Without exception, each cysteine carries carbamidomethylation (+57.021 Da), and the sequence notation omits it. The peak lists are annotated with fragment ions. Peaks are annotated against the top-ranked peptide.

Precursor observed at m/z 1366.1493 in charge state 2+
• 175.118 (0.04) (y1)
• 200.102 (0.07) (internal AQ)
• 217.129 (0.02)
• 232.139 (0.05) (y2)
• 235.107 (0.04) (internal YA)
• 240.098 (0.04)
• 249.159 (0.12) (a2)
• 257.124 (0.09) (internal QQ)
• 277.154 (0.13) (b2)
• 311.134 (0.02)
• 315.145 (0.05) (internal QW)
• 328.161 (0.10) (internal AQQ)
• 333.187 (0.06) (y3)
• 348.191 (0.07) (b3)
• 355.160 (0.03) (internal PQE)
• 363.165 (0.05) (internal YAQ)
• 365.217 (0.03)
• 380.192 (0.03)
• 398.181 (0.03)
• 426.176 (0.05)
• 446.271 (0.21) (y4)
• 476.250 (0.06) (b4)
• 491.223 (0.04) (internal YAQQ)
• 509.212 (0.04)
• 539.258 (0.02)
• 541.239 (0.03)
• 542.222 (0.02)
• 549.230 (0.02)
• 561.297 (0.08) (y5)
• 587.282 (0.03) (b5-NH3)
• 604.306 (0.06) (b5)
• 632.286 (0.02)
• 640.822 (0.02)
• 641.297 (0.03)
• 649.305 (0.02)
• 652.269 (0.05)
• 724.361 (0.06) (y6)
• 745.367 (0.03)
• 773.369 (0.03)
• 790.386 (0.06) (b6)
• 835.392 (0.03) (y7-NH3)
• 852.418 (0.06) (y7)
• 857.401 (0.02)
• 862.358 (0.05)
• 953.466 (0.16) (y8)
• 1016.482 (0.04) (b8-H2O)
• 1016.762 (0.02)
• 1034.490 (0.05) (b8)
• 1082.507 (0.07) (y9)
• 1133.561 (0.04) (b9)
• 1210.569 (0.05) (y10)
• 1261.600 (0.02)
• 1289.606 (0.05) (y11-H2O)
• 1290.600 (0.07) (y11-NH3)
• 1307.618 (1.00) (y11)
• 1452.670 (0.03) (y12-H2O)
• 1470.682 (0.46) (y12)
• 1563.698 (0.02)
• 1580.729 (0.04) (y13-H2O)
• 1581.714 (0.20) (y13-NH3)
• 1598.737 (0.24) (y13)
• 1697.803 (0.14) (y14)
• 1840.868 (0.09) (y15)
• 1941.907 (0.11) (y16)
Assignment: LYAQQWTE(me)VQYPQETQYDLTGR, probable
Mods: methylation on E8
Share of listed intensity explained: 86%
Bonds covered: 20 of 21
From protein: RagB/SusD domain protein (Fjoh_0404, A5FMX2)
Order not fixed by the main ion series: L1-Y2

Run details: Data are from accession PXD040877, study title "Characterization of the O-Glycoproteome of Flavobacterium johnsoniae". organism=Flavobacterium johnsoniae UW101. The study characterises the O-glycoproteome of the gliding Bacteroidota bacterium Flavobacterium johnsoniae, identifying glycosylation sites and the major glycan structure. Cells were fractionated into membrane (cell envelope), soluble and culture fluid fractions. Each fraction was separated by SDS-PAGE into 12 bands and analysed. Enzyme used for proteolysis: trypsin. Spectra were acquired on Orbitrap Fusion Lumos.